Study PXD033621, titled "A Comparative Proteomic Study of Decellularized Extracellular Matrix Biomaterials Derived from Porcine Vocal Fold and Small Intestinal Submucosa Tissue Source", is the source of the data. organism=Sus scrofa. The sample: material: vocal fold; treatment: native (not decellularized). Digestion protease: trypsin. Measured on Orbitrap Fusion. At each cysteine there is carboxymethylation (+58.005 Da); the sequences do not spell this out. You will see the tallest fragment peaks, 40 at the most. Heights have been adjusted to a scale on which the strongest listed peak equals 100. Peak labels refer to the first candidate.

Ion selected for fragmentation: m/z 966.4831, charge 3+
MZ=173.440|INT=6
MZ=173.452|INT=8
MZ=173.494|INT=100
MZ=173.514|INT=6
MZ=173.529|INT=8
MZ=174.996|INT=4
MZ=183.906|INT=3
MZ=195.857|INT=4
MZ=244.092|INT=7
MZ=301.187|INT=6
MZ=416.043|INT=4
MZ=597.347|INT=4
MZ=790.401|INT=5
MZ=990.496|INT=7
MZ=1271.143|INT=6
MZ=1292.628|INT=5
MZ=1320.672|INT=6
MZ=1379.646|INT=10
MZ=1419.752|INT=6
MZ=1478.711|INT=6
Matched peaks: 244.092: b2, 990.496: y8, 1271.143: y23++, 1292.628: y11, 1320.672: b12, 1379.646: y12, 1478.711: y13
Possible peptides:
#1 DQITQLPTHNTAVVSSNTDFAFSLYK	90%
PTMs: none
Precursor error: +1.1 ppm
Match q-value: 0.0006
Order taken from the database: D1-Q2, T4-A12, S16-T18, D19-K26